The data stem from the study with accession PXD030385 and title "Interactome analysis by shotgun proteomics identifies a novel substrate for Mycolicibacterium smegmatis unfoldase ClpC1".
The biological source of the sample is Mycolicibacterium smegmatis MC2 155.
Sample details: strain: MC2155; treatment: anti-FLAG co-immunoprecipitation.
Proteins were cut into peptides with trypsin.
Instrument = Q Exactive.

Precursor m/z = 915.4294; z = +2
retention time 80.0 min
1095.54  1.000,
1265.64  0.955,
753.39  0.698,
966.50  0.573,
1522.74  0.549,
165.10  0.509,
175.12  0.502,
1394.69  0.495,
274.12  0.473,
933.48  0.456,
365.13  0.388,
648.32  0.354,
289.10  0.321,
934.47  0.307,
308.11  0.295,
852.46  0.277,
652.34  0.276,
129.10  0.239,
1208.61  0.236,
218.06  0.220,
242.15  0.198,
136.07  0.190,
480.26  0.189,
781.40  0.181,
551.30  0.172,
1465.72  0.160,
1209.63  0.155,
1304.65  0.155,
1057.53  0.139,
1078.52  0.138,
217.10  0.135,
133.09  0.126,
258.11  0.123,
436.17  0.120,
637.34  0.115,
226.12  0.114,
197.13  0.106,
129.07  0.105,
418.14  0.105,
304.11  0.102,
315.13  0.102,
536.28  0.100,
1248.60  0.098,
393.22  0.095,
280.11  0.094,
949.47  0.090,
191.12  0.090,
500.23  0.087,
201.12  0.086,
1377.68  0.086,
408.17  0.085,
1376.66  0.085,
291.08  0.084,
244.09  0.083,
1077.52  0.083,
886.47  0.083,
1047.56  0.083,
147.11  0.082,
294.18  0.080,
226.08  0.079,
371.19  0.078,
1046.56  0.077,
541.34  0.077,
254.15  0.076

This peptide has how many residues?
It contains 17 residues.

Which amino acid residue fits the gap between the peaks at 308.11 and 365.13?
That is a gap of 57.02, so it matches glycine (G) (residue mass 57.02).

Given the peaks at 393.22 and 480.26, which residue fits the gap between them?
A gap of 87.04 fits serine (S), residue mass 87.03.

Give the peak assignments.
internal GA 129.07, y(1) 175.12, internal VT 201.12, internal C(cam)G 218.06, internal EN-H2O 226.08, internal EN 244.09, internal GAE 258.11, a(2) 280.11, internal C(cam)GA 289.10, b(2) 308.11, internal GAEG 315.13, b(3) 365.13, internal AEGI 371.19, y(3) 393.22, a(4) 408.17, internal C(cam)GAE 418.14, b(4) 436.17, y(4) 480.26, y(5) 551.30, y(6) 652.34, y(7) 753.39, y(8) 852.46, y(9)-NH3 949.47, y(9) 966.50, y(10)-H2O 1077.52, y(10)-NH3 1078.52, y(10) 1095.54, y(11) 1208.61, y(12)-NH3 1248.60, y(12) 1265.64, y(13)-H2O 1376.66, y(13)-NH3 1377.68, y(13) 1394.69, y(14) 1465.72, y(15) 1522.74

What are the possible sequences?
FC(cam)GAEGIENVTTASAFR [almost certain]

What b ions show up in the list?
b2, b3 and b4.